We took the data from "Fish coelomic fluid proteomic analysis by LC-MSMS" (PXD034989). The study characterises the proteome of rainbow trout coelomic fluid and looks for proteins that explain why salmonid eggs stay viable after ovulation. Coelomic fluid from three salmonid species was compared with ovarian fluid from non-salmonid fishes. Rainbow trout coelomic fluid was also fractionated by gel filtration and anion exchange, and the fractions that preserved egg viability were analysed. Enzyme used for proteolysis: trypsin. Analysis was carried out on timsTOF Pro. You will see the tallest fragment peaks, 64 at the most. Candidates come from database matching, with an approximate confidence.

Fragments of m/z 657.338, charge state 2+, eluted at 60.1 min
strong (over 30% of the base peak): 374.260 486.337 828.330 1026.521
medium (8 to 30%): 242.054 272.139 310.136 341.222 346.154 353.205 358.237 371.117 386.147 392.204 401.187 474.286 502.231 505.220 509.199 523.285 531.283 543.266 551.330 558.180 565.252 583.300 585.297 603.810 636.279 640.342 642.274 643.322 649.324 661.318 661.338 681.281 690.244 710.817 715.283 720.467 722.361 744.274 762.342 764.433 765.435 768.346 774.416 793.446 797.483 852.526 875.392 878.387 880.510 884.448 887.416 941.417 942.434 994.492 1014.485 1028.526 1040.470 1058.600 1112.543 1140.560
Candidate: MRDFYDLVVR (0.99)
Elemental formula: C59H92N16O16S
Calculated monoisotopic mass: 1312.6598 Da
Explained intensity: 31%
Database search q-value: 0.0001
Measured neutral mass: 1312.661 Da
Peak labels: 486.34 = y4, 764.43 = y6, 1026.52 = y8, 828.33 = b6, 941.42 = b7, 1040.47 = b8, 583.30 = y9-NH3 2+, 386.15 = b3-NH3, 765.44 = y6 13C